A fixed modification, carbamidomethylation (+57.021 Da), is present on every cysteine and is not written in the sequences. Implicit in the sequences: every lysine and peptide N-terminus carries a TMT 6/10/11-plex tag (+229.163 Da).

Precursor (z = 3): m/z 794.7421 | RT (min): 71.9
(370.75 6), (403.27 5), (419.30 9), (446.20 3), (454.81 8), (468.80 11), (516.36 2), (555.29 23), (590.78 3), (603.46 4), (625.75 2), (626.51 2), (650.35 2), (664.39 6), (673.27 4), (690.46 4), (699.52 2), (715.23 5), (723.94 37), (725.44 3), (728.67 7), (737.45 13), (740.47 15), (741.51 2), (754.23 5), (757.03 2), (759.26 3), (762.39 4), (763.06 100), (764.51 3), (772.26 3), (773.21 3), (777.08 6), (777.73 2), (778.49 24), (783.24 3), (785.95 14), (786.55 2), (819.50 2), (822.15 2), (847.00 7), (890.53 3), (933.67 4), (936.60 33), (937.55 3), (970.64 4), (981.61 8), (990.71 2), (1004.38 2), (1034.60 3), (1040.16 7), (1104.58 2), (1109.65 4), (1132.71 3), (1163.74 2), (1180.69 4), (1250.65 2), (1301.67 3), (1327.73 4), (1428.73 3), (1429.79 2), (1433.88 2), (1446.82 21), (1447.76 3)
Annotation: y3 +VER (403.27) | y4 +I (516.36) | y5 +S (603.46) | y6 +S (690.46) | y8 +NE (933.67) | y9 +T (1034.60) | y10 +E (1163.74) | y11 +S (1250.65) | y13 +PV (1446.82) | y13^2 (723.94) | b4 (626.51) | b5 +N (740.47) | b6^2 +P (419.30) | b7 +V (936.60) | b7^2 (468.80) | b9 +PV (1132.71) | b12^2 +SET (725.44) | b14^2 +NE (847.00) | b15^2 +S (890.53) | b17^2 +SI (990.71) | b18^2 +V (1040.16) | y13-H2O (1428.73) | b17-H2O^2 (981.61) | b5 isotope (741.51) | b7 isotope (937.55) | y13 isotope (1447.76)
Match: PGQNNPVPVSETNESSIVER (prob. 99%)
Mods: only the fixed ones; Molecular formula: C97[13C]4H165N28[15N]O37; Precursor error: +0.8 ppm; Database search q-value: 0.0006; Protein: Adenomatous polyposis coli protein (APC, P25054); Location: 2740-2759; Taxon: Homo sapiens; Order taken from the database: P1-N4, P8-V9, N13-E14, E19-R20

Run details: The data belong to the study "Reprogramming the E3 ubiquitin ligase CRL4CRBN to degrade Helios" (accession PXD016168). Organism: Homo sapiens. Conditions of this sample: run type: fraction series; strain: Jurkat; material: cells; health: T-cell acute lymphoblastic leukemia cell line; time: 4 hours; tmt channels: vehicle (DMSO) x3, ALV1 1 µM, ALV2 1 µM; fraction: 20. Proteolytic enzyme: trypsin. Measured on Orbitrap Fusion Lumos (CID). Fragment m/z values are accurate only to about 0.5.